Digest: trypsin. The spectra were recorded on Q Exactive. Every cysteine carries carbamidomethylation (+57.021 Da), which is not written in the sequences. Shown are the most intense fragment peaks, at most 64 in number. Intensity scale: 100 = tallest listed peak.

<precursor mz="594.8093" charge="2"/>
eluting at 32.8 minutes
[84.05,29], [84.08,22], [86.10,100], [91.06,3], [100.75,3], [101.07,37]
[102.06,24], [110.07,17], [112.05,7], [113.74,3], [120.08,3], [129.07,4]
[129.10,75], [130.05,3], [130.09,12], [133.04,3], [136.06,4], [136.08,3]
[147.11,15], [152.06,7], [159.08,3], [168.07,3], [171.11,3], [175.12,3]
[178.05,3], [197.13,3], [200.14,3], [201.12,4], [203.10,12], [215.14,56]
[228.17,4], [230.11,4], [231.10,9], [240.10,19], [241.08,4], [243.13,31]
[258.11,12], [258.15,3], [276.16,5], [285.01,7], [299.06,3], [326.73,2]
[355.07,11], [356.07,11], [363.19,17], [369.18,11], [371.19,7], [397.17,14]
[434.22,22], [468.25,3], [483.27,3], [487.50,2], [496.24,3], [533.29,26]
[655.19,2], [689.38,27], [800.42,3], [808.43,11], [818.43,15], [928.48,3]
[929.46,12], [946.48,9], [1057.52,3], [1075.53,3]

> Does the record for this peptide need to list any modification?
No.

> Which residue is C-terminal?
Lysine, i.e. K.

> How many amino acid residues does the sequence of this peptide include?
11 amino acid residues.

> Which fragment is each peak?
147.11: y1, 276.16: y2, 363.19: y3, 434.22: y4, 533.29: y5, 689.38: y7, 818.43: y8, 946.48: y9, 1075.53: y10, 243.13: b2, 371.19: b3, 129.10: y1-H2O, 130.09: y1-NH3, 258.15: y2-H2O, 800.42: y8-H2O, 928.48: y9-H2O, 929.46: y9-NH3, 1057.52: y10-H2O, 215.14: a2, 159.08: AS internal, 171.11: VA internal, 230.11: EQ-CO internal, 240.10: EQ-H2O internal, 258.11: EQ internal, 84.05: immonium E-H2O, 84.08: immonium K-NH3, 86.10: immonium L/I, 101.07: immonium Q, 102.06: immonium E

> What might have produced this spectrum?
#1 LEQEGVVASEK (0.99)

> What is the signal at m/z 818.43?
m/z 818.43 is identified as y8, representing the last 8 residues (EGVVASEK), charge 1+.